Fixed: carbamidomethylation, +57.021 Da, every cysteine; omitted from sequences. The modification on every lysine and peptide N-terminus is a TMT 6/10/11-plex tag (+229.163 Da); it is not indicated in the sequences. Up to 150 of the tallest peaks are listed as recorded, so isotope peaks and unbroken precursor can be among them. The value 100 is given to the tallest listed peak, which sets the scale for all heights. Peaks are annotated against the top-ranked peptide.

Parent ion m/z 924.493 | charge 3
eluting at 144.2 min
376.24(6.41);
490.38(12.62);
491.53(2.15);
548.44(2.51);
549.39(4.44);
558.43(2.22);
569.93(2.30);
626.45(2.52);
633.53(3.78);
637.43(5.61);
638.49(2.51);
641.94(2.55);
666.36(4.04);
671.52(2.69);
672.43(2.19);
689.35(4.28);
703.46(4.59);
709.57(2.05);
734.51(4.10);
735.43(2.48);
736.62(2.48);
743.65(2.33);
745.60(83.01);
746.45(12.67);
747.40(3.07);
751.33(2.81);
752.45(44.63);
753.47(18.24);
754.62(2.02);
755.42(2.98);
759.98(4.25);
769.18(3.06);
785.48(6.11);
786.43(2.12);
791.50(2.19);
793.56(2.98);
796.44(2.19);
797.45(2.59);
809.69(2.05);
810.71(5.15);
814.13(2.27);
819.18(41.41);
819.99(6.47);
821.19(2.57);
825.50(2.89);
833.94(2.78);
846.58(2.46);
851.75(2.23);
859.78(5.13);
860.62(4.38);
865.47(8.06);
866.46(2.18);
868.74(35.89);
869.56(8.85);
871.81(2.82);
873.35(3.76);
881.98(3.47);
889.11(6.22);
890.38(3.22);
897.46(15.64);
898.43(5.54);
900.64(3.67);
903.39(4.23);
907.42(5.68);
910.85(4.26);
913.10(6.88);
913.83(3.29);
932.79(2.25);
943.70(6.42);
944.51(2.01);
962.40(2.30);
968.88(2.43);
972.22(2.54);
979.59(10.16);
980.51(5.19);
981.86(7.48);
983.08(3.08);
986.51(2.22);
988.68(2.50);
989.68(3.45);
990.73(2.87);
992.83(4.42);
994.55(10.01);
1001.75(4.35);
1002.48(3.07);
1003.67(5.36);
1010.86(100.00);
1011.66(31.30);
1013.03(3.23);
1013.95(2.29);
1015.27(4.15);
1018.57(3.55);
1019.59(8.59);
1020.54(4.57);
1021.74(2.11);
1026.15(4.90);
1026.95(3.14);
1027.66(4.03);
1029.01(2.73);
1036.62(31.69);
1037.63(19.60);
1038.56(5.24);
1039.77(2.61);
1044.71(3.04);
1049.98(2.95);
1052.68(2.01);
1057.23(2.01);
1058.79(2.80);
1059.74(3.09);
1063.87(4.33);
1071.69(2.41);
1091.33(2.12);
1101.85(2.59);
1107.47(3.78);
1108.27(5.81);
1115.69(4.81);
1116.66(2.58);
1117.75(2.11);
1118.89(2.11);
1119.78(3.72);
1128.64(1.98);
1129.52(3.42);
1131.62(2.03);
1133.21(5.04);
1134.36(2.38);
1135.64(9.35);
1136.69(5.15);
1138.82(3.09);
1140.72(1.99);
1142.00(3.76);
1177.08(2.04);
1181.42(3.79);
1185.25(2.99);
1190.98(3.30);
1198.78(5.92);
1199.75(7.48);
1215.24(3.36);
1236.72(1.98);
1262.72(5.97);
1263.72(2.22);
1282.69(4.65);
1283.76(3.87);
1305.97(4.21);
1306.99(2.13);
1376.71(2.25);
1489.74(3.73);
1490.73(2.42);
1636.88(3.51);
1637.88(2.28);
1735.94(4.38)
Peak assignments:
- 376.24: y1
- 490.38: y2
- 491.53: y2 isotope
- 637.43: y3
- 638.49: y3 isotope
- 745.60: b12(2+)
- 752.45: y4
- 753.47: y4 isotope
- 819.18: b13(2+)
- 865.47: y5
- 866.46: y5 isotope
- 868.74: b14(2+)
- 897.46: b15(2+)
- 979.59: y6
- 980.51: y6 isotope
- 1010.86: b17(2+)
- 1019.59: y7-NH3
- 1020.54: y7-NH3 isotope
- 1036.62: y7
- 1037.63: y7 isotope
- 1115.69: b9
- 1116.66: b9 isotope
- 1135.64: y8
- 1136.69: y8 isotope
- 1262.72: b10
- 1263.72: b10 isotope
- 1282.69: y9
- 1283.76: y9 isotope
- 1376.71: b11
- 1489.74: b12
- 1490.73: b12 isotope
- 1636.88: b13
- 1637.88: b13 isotope
- 1735.94: b14
Peptide candidates:
#1 VEGTEPTTAFNLFVGNLN(+0.98)FNK (confidence 95%)
Modifications: deamidation on N18; Molecular formula: C121[13C]8H197N27[15N]2O38; Calculated monoisotopic mass: 2770.4583 Da; Bonds covered: 12 of 20; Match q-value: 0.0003; Protein match: Nucleolin (NCL, P19338); Protein's organism: Homo sapiens; Order not shown by the fragments: V1-A9

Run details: This sample is of Homo sapiens origin. The proteins were cleaved with trypsin. The peptide ions were fragmented by CID; the mass spectrometer was Orbitrap Fusion. Fragments were measured at unit resolution, so match them within 0.5 m/z.